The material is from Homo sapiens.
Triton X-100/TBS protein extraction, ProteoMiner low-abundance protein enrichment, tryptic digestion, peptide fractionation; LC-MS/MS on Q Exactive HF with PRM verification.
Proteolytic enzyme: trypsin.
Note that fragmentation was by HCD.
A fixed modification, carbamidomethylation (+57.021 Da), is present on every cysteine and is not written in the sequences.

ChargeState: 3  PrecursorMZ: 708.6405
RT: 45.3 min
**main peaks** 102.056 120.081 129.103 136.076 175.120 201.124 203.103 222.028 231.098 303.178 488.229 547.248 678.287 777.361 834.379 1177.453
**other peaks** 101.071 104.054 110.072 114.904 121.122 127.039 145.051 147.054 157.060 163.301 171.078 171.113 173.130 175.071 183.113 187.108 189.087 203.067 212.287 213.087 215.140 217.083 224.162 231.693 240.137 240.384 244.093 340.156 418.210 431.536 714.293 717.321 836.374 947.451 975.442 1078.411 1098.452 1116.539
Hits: {"SDNEDKEETELGVMEDQR": "very high"}
Modifications: none
Precursor error: +1.7 ppm
Bonds covered: 9 of 17
Taxon: Homo sapiens
Residues whose order the peaks leave open: S1-D2, N3-E10
Peak annotations:
303.178: y2
834.379: y7
678.287: y5
102.056: Imm-E
547.248: y4
777.361: y6
175.120: y1
231.098: int ET
1177.453: b10
203.103: int ET-CO
418.210: y3
947.451: y8
244.093: int NE
203.067: b2
213.087: int ET-H2O
171.113: int LG
175.071: a2
101.071: Imm-Q
104.054: Imm-M